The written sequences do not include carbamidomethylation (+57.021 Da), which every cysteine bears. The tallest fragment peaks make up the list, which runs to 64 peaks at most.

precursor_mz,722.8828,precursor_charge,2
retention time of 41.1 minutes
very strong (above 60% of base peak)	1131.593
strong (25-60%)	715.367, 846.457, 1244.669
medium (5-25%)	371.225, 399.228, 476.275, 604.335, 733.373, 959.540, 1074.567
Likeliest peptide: AEIGDLIT(fo)QLESK, probable
Modifications: formylation on T8
Molecular formula: C62H105N15O24
Precursor mass error: +3.7 ppm
Intensity explained: 94%
Backbone bonds with an ion: 8 of 12
Neutral mass: 1443.751 Da
Stretches of unproven order: A1-E2, L10-K13
Assignments:
- 476.28: y4
- 604.34: y5
- 715.37: y6-H2O
- 733.37: y6
- 846.46: y7
- 959.54: y8
- 1074.57: y9
- 1131.59: y10
- 1244.67: y11

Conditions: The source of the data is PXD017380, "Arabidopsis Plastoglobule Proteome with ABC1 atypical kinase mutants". Derived from Arabidopsis thaliana. Experimental condition: strain: Col-0; time: 2.5 weeks growth; medium: soil, 16 hour photoperiod. Cleaved with trypsin. These spectra were measured on Q Exactive.